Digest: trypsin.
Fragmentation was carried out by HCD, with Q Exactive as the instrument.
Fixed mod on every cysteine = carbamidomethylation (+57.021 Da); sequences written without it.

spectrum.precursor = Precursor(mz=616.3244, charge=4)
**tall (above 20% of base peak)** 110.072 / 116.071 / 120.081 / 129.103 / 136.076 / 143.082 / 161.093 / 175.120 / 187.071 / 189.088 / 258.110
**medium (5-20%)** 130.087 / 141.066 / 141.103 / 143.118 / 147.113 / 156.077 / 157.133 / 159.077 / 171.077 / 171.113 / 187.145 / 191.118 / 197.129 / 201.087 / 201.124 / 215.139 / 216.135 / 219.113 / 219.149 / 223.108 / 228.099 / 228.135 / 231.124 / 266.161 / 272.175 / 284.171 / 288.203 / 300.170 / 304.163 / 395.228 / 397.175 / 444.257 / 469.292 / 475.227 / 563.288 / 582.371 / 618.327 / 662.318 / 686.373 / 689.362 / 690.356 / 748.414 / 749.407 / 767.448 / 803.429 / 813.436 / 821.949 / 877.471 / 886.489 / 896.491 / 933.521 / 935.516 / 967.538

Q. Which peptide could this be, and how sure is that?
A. STGEAFVQFASKEIAENALGKHK (confidence 99%)

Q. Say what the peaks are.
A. 110.07 is imm H | 120.08 is imm F | 129.10 is y1-H2O | 130.09 is y1-NH3 | 147.11 is y1 | 161.09 is a2 | 171.08 is b2-H2O | 189.09 is b2 | 228.10 is b3-H2O | 258.11 is internal GEA | 266.16 is y2-H2O | 284.17 is y2 | 469.29 is y4 | 582.37 is y5 | 748.41 is y14++ | 767.45 is y7 | 813.44 is y15-NH3++ | 821.95 is y15++ | 877.47 is y16-NH3++ | 896.49 is y8 | 935.52 is y17++ | 967.54 is y9